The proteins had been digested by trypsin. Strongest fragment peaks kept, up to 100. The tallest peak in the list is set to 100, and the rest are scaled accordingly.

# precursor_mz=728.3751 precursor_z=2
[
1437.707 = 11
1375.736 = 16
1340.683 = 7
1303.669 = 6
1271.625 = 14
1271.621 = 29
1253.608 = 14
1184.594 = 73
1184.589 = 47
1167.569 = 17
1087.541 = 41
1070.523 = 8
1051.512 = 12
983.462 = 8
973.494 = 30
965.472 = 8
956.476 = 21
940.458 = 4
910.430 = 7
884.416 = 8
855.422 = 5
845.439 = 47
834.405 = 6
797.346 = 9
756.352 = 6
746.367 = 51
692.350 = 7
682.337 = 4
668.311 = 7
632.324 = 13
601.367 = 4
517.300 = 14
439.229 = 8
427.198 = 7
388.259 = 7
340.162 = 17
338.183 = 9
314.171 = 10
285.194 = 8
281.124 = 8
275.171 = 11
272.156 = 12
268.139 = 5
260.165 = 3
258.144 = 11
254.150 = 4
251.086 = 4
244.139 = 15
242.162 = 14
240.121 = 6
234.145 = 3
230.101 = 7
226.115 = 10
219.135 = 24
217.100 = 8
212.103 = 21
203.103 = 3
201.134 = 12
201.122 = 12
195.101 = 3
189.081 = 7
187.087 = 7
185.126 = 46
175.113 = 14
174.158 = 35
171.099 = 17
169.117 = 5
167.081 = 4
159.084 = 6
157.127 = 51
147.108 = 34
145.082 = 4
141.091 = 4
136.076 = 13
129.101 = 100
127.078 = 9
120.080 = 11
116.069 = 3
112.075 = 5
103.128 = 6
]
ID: ALSPNQVNDELQK
Posterior probability: 99%
Lower-ranked matches: none
Chemical formula: C61H102N18O23 | Error: -0.6 ppm | Share of listed intensity explained: 46% | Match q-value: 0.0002 | Order not shown by the fragments: A1-L2, Q12-K13
Explained peaks:
y2: 275.171
y3: 388.259
y4: 517.300
y5: 632.324
y6: 746.367
y7: 845.439
y8: 973.494
y9: 1087.541
y10: 1184.589
y11: 1271.621
b2: 185.126
b3: 272.156
y1-H2O: 129.101
y2-NH3: 258.144
y8-NH3: 956.476
y9-NH3: 1070.523
y10-NH3: 1167.569
y11-H2O: 1253.608
b3-H2O: 254.150
PNQ internal: 340.162
PNQV internal: 439.229